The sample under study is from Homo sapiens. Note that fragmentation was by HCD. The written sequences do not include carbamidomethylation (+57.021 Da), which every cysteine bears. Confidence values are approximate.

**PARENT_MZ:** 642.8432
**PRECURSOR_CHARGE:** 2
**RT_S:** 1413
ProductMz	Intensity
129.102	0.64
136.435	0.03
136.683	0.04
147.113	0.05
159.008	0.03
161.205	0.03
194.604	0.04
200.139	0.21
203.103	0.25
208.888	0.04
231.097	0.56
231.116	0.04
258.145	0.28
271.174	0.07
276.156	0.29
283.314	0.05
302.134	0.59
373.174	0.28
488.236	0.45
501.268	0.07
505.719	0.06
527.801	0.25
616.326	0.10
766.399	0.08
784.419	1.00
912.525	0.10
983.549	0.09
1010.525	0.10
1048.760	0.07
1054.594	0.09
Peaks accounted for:
- 129.102: y1-18
- 147.113: y1
- 200.139: AK internal
- 203.103: a2
- 231.097: b2
- 258.145: y2-18
- 271.174: AAK internal
- 276.156: y2
- 302.134: b3
- 373.174: b4
- 488.236: y4
- 501.268: b5
- 527.801: y10^2
- 616.326: y5
- 784.419: y7
- 912.525: y8
- 983.549: y9
- 1054.594: y10
Interpretation: TEAAKPAKPDEK, near certain
Mods: none | Formula: C55H93N15O20 | Error: -0.2 ppm | Precursor neutral mass: 1283.672 Da | Residues the ladder does not order: T1-E2, P6-A7, P9-D10